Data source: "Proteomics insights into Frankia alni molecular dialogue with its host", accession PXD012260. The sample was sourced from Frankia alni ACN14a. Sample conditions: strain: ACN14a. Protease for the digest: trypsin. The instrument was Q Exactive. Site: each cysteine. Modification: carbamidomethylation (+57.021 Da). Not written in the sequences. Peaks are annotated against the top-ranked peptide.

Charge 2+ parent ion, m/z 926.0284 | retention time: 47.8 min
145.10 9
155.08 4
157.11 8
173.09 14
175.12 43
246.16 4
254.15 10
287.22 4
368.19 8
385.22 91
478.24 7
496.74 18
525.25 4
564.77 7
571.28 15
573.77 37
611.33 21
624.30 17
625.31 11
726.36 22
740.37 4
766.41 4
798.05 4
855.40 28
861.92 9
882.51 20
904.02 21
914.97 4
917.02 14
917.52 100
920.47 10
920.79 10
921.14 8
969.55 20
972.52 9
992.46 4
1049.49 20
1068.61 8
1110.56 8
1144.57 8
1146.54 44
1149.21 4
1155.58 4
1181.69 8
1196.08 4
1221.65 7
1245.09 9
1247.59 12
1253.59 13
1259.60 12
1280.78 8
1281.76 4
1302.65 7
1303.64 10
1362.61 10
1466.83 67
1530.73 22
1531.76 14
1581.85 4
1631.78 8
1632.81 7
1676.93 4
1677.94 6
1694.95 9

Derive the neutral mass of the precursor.
First m/z − 1.00728, then × 2: 1850.042 Da.

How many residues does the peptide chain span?
Number of residues: 18.

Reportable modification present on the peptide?
Negative.

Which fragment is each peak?
GP internal = 155.08, y1-H2O+ = 157.11, y1+ = 175.12, y2+ = 246.16, VGP internal = 254.15, b3-NH3+ = 368.19, b3+ = 385.22, b5+ = 571.28, b12++ = 611.33, b7-NH3+ = 766.41, b8+ = 882.51, p-H2O++ = 917.02, p-NH3++ = 917.52, y10+ = 969.55, y11+ = 1068.61, y12+ = 1181.69, b12+ = 1221.65, y13+ = 1280.78, y15+ = 1466.83, y16+ = 1581.85, b17+ = 1676.93, y17-NH3+ = 1677.94, y17+ = 1694.95

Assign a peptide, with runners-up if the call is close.
RIDGEVLVGPNAVLATAR
Confidence: 99%
Other candidates: none in contention
Probably mixed in: ATVDGDERPITFIDTPGHETFTAMR/3 at m/z 926.44, with b2+ = 173.09, y4+ = 478.24, y5+ = 625.31, y6+ = 726.36, y7+ = 855.40, y8+ = 992.46, y10+ = 1146.54, y11+ = 1247.59, y12+ = 1362.61, b15+ = 1631.78